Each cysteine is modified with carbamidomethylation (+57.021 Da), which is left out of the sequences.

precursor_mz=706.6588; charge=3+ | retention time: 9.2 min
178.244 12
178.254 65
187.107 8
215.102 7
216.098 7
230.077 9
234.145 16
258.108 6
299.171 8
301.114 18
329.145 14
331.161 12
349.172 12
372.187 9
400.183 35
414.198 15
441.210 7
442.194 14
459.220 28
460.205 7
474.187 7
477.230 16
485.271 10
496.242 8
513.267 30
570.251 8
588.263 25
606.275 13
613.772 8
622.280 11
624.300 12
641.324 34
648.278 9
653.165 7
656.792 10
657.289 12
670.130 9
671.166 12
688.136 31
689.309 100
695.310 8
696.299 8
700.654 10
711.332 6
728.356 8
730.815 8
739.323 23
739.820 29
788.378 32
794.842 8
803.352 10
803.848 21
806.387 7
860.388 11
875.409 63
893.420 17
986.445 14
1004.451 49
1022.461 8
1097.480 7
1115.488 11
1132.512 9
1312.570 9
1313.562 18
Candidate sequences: no confident match

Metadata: organism=Homo sapiens. Proteins were proteolysed with trypsin. Mass spectrometer: Orbitrap Fusion Lumos. Fragmentation method: HCD.